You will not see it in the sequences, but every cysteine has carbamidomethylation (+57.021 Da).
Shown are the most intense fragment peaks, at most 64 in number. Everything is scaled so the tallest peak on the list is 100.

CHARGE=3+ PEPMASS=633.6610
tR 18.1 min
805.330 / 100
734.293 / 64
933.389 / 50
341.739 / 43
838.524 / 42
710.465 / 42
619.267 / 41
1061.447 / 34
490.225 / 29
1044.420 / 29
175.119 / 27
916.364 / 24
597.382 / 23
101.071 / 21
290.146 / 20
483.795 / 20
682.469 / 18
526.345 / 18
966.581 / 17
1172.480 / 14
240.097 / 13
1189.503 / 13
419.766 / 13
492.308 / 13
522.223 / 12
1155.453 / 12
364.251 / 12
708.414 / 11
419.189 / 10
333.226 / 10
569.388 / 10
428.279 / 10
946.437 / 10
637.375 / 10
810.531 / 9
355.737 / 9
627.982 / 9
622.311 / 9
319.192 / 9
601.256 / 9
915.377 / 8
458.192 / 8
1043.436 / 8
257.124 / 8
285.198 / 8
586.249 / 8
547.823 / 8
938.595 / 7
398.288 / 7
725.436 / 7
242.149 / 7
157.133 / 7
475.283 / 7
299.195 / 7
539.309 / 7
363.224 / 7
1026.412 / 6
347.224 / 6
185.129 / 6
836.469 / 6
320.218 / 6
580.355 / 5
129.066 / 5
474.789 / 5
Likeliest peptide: RKIQALQQQADEAEDR
Probability correct: 0.99
Elemental formula: C77H131N27O29 | Monoisotopic mass: 1897.9606 Da | Precursor error: +0.3 ppm | Explained intensity: 80% | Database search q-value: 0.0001 | Source protein: Tropomyosin alpha-4 chain (TPM4, P67936) | Protein positions: 12-27 | Species: Homo sapiens | Precursor neutral mass: 1897.961 Da
Fragment ions: 175.119: y_1, 290.146: y_2, 419.189: y_3, 490.225: y_4, 619.267: y_5, 734.293: y_6, 805.330: y_7, 933.389: y_8, 1061.447: y_9, 1189.503: y_10, 398.288: b_3, 526.345: b_4, 597.382: b_5, 299.195: b_5 2+, 710.465: b_6, 355.737: b_6 2+, 838.524: b_7, 419.766: b_7 2+, 966.581: b_8, 483.795: b_8 2+, 547.823: b_9 2+, 601.256: y_5-H2O, 915.377: y_8-H2O, 916.364: y_8-NH3, 458.192: y_8-H2O 2+, 1043.436: y_9-H2O, 1044.420: y_9-NH3, 522.223: y_9-H2O 2+, 1172.480: y_10-NH3, 586.249: y_10-H2O 2+, 580.355: b_5-NH3, 347.224: b_6-NH3 2+, 474.789: b_8-H2O 2+, 475.283: b_8-NH3 2+, 539.309: b_9-NH3 2+, 569.388: a_5, 682.469: a_6, 810.531: a_7, 627.982: p-NH3 3+, 157.133: int AL-CO, 185.129: int AL, 242.149: int IQ, 257.124: int QQ, 101.071: imm. Q

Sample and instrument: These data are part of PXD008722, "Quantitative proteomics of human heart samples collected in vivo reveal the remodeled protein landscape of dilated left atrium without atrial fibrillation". Species of origin: Homo sapiens. Experimental condition: material: right atrium biopsy; clinical group: mitral valve regurgitation; fraction: 4. The peptides result from digestion with trypsin. Which instrument and fragmentation? Q Exactive and HCD.